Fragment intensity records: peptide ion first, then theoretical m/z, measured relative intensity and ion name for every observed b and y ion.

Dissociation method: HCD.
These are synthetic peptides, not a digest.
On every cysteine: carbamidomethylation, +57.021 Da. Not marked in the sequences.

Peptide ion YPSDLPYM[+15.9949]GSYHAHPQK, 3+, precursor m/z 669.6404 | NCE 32
147.113(90) [y1]
261.123(260) [b2]
275.171(60) [y2]
348.155(50) [b3]
359.193(50) [y6(2+)]
372.224(819) [y3]
440.725(30) [y7(2+)]
463.182(130) [b4]
484.241(10) [y8(2+)]
509.283(90) [y4]
512.752(40) [y9(2+)]
576.266(120) [b5]
580.320(110) [y5]
586.269(100) [y10(2+)]
667.801(100) [y11(2+)]
673.319(80) [b6]
714.300(30) [b12(2+)]
716.327(999) [y12(2+)]
749.819(10) [b13(2+)]
772.869(170) [y13(2+)]
818.348(30) [b14(2+)]
830.383(100) [y14(2+)]
836.383(40) [b7]
873.899(210) [y15(2+)]
880.442(70) [y7]
922.425(70) [y16(2+)]
967.474(40) [y8]
1024.496(230) [y9]
1171.531(70) [y10]
1334.595(30) [y11]
1431.647(70) [y12]

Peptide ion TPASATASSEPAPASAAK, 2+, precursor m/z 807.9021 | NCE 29
147.113(80) [y1]
199.108(290) [b2]
218.150(120) [y2]
270.145(350) [b3]
289.187(80) [y3]
357.177(270) [b4]
376.219(130) [y4]
428.214(320) [b5]
447.256(30) [y5]
529.262(190) [b6]
544.309(709) [y6]
600.299(160) [b7]
615.346(40) [y7]
673.333(20) [y15(2+)]
687.331(100) [b8]
708.852(10) [y16(2+)]
712.399(999) [y8]
757.378(230) [y17(2+)]
774.363(30) [b9]
841.441(190) [y9]
903.405(160) [b10]
928.473(390) [y10]
1000.458(10) [b11]
1015.505(749) [y11]
1071.495(100) [b12]
1086.543(519) [y12]
1187.590(569) [y13]
1239.585(10) [b14]
1258.627(230) [y14]
1345.659(220) [y15]
1416.697(110) [y16]

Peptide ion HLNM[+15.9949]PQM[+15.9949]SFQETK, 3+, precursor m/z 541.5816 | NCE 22
147.113(60) [y1]
248.160(160) [y2]
251.150(60) [b2]
256.618(110) [b4(2+)]
305.144(70) [b5(2+)]
326.669(10) [y5(2+)]
365.193(90) [b3]
369.174(739) [b6(2+)]
370.185(50) [y6(2+)]
377.203(90) [y3]
442.691(639) [b7(2+)]
443.702(130) [y7(2+)]
486.207(110) [b8(2+)]
505.262(130) [y4]
512.229(939) [b4]
556.258(619) [y9(2+)]
559.742(20) [b9(2+)]
609.281(20) [b5]
623.771(60) [b10(2+)]
629.776(20) [y10(2+)]
652.330(230) [y5]
688.292(130) [b11(2+)]
737.340(200) [b6]
738.816(20) [b12(2+)]
739.362(689) [y6]
743.339(20) [y12(2+)]
884.375(50) [b7]
886.398(999) [y7]
971.407(40) [b8]
1014.456(40) [y8]
1111.509(40) [y9]
1118.476(20) [b9]

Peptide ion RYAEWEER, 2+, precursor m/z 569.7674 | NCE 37
175.119(899) [y1]
304.162(999) [y2]
520.251(509) [b4]
619.283(330) [y4]
706.331(360) [b5]
819.363(430) [y6]
835.373(609) [b6]
964.416(240) [b7]
982.427(629) [y7]

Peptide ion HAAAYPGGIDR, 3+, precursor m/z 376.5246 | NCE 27
175.119(180) [y1]
209.103(180) [b2]
280.140(170) [b3]
290.146(60) [y2]
306.150(20) [b6(2+)]
307.666(609) [y6(2+)]
351.178(649) [b4]
403.230(30) [y3]
460.251(260) [y4]
514.241(480) [b5]
517.273(999) [y5]
614.326(330) [y6]

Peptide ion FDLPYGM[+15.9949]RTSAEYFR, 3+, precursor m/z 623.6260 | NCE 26
263.103(220) [b2]
376.187(50) [b3]
485.251(10) [y3]
617.288(70) [y10(2+)]
698.819(130) [y11(2+)]
747.346(999) [y12(2+)]
803.888(170) [y13(2+)]
861.401(100) [y14(2+)]

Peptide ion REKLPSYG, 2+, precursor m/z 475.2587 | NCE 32
239.103(599) [y2]
264.169(40) [b4(2+)]
286.151(70) [b2]
312.695(220) [b5(2+)]
326.135(80) [y3]
356.211(400) [b6(2+)]
414.246(220) [b3]
423.187(430) [y4]
437.743(480) [b7(2+)]
527.330(999) [b4]
536.271(40) [y5]
624.383(70) [b5]
711.415(340) [b6]
874.478(20) [b7]

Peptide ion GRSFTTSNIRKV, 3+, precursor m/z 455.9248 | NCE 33
118.086(80) [y1]
214.130(90) [b2]
246.181(60) [y2]
258.187(50) [y4(2+)]
275.143(60) [b5(2+)]
301.162(140) [b3]
315.208(50) [y5(2+)]
358.724(110) [y6(2+)]
402.282(230) [y3]
409.248(50) [y7(2+)]
448.230(579) [b4]
459.772(20) [y8(2+)]
515.366(370) [y4]
549.278(579) [b5]
560.797(70) [b10(2+)]
576.822(30) [y10(2+)]
624.844(180) [b11(2+)]
629.409(759) [y5]
650.326(250) [b6]
716.441(999) [y6]
737.358(110) [b7]
817.489(320) [y7]
851.401(120) [b8]
918.537(40) [y8]

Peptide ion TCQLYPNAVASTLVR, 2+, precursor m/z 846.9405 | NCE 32
175.119(30) [y1]
262.086(140) [b2]
390.144(240) [b3]
503.228(130) [b4]
514.298(20) [y10(2+)]
575.351(20) [y5]
595.830(10) [y11(2+)]
646.388(50) [y6]
666.292(20) [b5]
745.457(50) [y7]
816.494(30) [y8]
930.537(30) [y9]
1027.589(999) [y10]
1190.653(280) [y11]
1303.737(100) [y12]
1431.795(40) [y13]

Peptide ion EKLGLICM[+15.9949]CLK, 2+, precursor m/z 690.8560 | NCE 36
147.113(292) [y1]
258.145(560) [b2]
260.197(171) [y2]
371.229(999) [b3]
420.228(609) [y3]
428.250(146) [b4]
541.334(97) [b5]
567.263(268) [y4]
626.335(97) [y10(2+)]
654.419(49) [b6]
727.294(731) [y5]
840.378(487) [y6]
953.462(146) [y7]
1010.483(707) [y8]
1123.567(390) [y9]

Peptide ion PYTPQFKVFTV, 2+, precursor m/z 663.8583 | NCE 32
118.086(60) [y1]
219.134(200) [y2]
261.123(999) [b2]
362.171(509) [b3]
366.202(40) [y3]
481.261(50) [b8(2+)]
483.276(170) [y8(2+)]
533.800(40) [y9(2+)]
587.282(50) [b5]
593.366(100) [y5]
734.351(90) [b6]
740.434(110) [y6]
862.446(60) [b7]
868.493(40) [y7]
961.514(60) [b8]
965.545(420) [y8]
1066.593(130) [y9]
1108.583(50) [b9]
1229.656(20) [y10]

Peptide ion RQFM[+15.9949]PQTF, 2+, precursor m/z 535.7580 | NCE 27
166.086(320) [y1]
267.134(370) [y2]
285.167(30) [b2]
290.139(80) [b4(2+)]
395.193(10) [y3]
402.695(70) [b6(2+)]
432.235(90) [b3]
453.219(260) [b7(2+)]
492.245(170) [y4]
579.271(999) [b4]
804.382(360) [b6]
905.430(120) [b7]

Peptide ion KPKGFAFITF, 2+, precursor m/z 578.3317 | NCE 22
166.086(210) [y1]
226.155(70) [b2]
267.134(999) [y2]
354.250(20) [b3]
380.218(50) [y3]
388.726(40) [b7(2+)]
445.268(290) [b8(2+)]
495.792(959) [b9(2+)]
527.286(20) [y4]
558.340(30) [b5]
629.377(50) [b6]
776.445(170) [b7]
889.529(689) [b8]
930.508(40) [y8]
990.577(110) [b9]
1027.561(30) [y9]

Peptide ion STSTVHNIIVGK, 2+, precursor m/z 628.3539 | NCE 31
147.113(230) [y1]
189.087(240) [b2]
204.134(999) [y2]
276.119(10) [b3]
303.203(559) [y3]
377.167(60) [b4]
390.740(190) [y7(2+)]
416.287(180) [y4]
420.714(50) [b8(2+)]
440.274(90) [y8(2+)]
476.235(30) [b5]
477.256(10) [b9(2+)]
490.798(110) [y9(2+)]
529.371(90) [y5]
534.314(420) [y10(2+)]
584.838(110) [y11(2+)]
613.294(130) [b6]
643.414(240) [y6]
727.337(250) [b7]
780.473(659) [y7]
840.421(500) [b8]
879.541(190) [y8]
953.505(430) [b9]
980.589(100) [y9]
1052.573(200) [b10]
1067.621(210) [y10]
1109.595(50) [b11]